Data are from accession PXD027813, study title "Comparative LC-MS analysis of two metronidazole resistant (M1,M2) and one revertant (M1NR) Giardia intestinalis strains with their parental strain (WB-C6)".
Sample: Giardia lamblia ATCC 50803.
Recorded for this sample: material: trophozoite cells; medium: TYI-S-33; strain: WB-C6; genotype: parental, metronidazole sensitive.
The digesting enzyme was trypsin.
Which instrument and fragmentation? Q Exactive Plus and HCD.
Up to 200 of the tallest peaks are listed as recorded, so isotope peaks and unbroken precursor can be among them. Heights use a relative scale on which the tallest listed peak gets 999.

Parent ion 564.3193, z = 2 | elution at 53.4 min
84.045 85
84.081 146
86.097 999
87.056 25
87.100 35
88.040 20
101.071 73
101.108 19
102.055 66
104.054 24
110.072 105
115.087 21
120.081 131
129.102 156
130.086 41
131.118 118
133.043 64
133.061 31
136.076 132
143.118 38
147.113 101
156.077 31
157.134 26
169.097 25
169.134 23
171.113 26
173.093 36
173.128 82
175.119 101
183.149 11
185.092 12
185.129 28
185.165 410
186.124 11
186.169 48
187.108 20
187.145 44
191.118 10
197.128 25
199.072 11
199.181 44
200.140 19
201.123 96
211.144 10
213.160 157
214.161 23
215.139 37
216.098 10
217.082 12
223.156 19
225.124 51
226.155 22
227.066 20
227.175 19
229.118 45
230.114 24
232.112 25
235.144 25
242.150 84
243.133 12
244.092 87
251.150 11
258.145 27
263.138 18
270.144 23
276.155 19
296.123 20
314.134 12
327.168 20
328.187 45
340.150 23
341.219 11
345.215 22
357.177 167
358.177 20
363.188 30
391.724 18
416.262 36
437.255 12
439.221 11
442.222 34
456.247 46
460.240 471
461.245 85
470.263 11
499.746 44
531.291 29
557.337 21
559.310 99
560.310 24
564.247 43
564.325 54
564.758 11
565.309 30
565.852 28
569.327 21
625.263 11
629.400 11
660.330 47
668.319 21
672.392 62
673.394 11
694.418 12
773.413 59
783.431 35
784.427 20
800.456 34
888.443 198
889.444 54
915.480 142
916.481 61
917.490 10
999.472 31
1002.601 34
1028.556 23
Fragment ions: y1 +K (147.113), y2 +E (276.155), y3 +S (363.188), y4 +P (460.240), y5 +V (559.310), y6 +L (672.392), y7 +Q (800.456), y8 +D (915.480), y9 +L (1028.556), b2 +VL (213.160), b3 +D (328.187), b4 +Q (456.247), b5 +L (569.327), y1-H2O (129.102), y1-NH3 (130.086), y2-H2O (258.145), y7-NH3 (783.431), y7-H2O(2+) (391.724), b4-NH3 (439.221), a2 (185.165), VP-CO internal (169.134), PS internal (185.092), VP internal (197.128), SE-H2O internal (199.072), LD-CO internal (201.123), DQ-CO internal (216.098), SE internal (217.082), LD internal (229.118), QL internal (242.150), DQ internal (244.092), PSE-H2O internal (296.123), PSE internal (314.134), QLV internal (341.219), LDQ internal (357.177), LDQL internal (470.263), E-H2O immonium (84.045), K-NH3 immonium (84.081), L/I immonium (86.097), D immonium (88.040), Q immonium (101.071), K immonium (101.108), E immonium (102.055), L/I immonium iso1 (87.100), a2 iso1 (186.169), b2 iso1 (214.161), LDQ internal iso1 (358.177), y4 iso1 (461.245), y5 iso1 (560.310), y6 iso1 (673.394), y8 iso1 (916.481), y8 iso2 (917.490)
Shortlist:
#1 VLDQLVPSEK: 99%
Modifications: none
Molecular formula: C50H86N12O17
Backbone bonds with an ion: 9 of 9
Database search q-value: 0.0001
Source protein: Alpha-snap (GL50803_0010856, A0A644EZI2)
Protein positions: 266-275
Protein's organism: Giardia intestinalis
Observed mass: 1126.624 Da